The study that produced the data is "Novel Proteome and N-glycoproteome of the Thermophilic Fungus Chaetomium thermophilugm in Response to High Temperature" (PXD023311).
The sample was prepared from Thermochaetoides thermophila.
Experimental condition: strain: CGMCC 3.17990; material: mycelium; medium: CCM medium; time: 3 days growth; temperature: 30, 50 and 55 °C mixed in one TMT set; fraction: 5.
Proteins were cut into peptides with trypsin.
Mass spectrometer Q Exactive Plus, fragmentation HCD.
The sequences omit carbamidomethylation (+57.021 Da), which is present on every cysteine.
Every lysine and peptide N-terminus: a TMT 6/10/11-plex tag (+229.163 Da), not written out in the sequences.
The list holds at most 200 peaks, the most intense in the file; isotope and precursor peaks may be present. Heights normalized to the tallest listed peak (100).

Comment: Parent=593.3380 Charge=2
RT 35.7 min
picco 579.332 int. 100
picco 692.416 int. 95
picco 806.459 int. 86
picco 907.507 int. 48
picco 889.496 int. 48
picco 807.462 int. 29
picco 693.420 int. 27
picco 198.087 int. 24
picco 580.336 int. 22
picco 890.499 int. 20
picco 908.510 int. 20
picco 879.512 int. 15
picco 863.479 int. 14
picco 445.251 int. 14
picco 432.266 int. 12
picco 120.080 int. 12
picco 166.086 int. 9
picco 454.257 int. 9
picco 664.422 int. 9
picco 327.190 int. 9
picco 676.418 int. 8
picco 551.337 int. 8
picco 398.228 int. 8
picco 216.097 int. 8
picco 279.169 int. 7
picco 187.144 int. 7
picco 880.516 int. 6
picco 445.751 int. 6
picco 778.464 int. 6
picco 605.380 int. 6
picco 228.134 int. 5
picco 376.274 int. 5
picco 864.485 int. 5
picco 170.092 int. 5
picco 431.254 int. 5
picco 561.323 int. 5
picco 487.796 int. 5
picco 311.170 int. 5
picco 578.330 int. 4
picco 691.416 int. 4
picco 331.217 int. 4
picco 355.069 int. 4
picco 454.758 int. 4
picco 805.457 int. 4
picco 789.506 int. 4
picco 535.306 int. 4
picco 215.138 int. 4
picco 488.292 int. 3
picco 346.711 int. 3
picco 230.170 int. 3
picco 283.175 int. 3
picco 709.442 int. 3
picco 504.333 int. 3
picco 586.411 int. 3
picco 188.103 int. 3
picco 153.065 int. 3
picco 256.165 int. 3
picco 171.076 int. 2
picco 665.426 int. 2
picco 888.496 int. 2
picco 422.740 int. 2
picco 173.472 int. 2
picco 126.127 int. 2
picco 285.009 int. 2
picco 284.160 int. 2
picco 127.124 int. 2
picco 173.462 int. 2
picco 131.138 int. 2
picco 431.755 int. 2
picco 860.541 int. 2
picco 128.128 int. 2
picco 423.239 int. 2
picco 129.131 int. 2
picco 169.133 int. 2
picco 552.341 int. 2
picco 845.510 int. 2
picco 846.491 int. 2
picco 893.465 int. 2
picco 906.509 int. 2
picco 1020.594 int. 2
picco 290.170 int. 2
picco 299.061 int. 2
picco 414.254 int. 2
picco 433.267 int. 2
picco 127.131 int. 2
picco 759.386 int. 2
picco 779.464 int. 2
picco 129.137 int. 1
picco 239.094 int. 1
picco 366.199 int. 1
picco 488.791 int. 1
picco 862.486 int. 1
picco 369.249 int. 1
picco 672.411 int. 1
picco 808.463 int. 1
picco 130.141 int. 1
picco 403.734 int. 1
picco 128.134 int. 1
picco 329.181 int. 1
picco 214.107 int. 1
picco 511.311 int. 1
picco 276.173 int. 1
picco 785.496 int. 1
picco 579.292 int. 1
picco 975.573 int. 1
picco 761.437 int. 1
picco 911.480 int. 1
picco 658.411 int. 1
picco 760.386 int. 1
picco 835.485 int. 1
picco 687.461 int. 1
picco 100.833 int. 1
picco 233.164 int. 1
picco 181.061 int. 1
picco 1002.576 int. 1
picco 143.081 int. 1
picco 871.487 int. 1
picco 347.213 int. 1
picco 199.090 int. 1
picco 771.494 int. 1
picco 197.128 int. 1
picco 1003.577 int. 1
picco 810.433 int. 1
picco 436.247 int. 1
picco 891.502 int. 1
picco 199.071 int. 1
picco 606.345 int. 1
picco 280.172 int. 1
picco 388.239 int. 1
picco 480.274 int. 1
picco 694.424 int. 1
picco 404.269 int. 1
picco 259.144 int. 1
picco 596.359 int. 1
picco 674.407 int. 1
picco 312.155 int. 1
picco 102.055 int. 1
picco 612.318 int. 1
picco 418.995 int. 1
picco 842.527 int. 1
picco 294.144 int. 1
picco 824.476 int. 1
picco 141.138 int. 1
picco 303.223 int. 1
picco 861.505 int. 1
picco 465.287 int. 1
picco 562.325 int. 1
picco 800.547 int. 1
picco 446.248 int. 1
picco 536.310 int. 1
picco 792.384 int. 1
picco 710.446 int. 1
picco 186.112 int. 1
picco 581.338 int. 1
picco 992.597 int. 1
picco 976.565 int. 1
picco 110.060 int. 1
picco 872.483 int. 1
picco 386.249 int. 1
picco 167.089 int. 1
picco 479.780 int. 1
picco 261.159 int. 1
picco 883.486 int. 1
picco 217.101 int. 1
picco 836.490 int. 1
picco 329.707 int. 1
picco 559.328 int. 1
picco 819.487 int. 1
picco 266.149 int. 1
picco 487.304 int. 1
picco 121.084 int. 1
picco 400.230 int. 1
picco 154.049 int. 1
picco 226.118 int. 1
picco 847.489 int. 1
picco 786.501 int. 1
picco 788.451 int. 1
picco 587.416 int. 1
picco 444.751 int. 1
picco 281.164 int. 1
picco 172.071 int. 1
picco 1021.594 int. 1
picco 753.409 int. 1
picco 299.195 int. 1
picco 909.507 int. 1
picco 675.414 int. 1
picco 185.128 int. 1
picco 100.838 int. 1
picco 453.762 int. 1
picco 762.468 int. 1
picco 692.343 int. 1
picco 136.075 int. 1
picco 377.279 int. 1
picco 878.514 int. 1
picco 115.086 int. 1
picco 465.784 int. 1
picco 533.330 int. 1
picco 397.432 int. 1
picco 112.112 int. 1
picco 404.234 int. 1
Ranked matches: {"TTFINTLF": "99%"}
PTMs: only the fixed ones
Molecular formula: C54[13C]4H89N10[15N]O15
Calculated monoisotopic mass: 1184.6644 Da
Share of listed intensity explained: 73%
Protein: Putative GTP binding protein (CTHT_0061230, G0SF92)
Protein positions: 45-52
Specificity: one end was not made by the enzyme
Order not fixed by the main ion series: none
Assignments: b(3)+ (579.33), b(4)+ (692.42), b(5)+ (806.46), b(6)+ (907.51), b(6)-H2O+ (889.50), b(5)+ isotope (807.46), b(4)+ isotope (693.42), internal NT-H2O (198.09), b(3)+ isotope (580.34), b(6)-H2O+ isotope (890.50), b(6)+ isotope (908.51), a(6)+ (879.51), b(2)+ (432.27), immonium F (120.08), y(1)+ (166.09), a(4)+ (664.42), a(3)+ (551.34), internal NT (216.10), y(2)+ (279.17), internal TL-CO (187.14), a(6)+ isotope (880.52), a(5)+ (778.46), internal IN (228.13), b(3)-H2O+ (561.32), internal INT-H2O (311.17), b(1)+ (331.22), internal TL (215.14), tag ion (230.17), internal NT-CO (188.10), a(4)+ isotope (665.43), reporter ion (126.13), reporter ion (127.12), reporter ion (131.14), reporter ion (128.13), reporter ion (129.13), a(3)+ isotope (552.34), b(7)+ (1020.59), b(2)-H2O+ (414.25), b(2)+ isotope (433.27), reporter ion (127.13), a(5)+ isotope (779.46), reporter ion (129.14), b(5)+ 2nd isotope (808.46), reporter ion (130.14), reporter ion (128.13), internal INT (329.18), b(7)-H2O+ (1002.58), internal NT-H2O isotope (199.09), internal TL-H2O (197.13), b(7)-H2O+ isotope (1003.58), b(6)-H2O+ 2nd isotope (891.50), y(2)+ isotope (280.17), b(4)+ 2nd isotope (694.42), a(2)+ (404.27), b(4)-H2O+ (674.41), a(1)+ (303.22), b(3)-H2O+ isotope (562.33), b(3)+ 2nd isotope (581.34), a(7)+ (992.60), y(1)+ isotope (167.09), y(2)-H2O+ (261.16), internal NT isotope (217.10), immonium F isotope (121.08), b(5)-H2O+ (788.45), b(7)+ isotope (1021.59), b(6)+ 2nd isotope (909.51), b(4)-H2O+ isotope (675.41)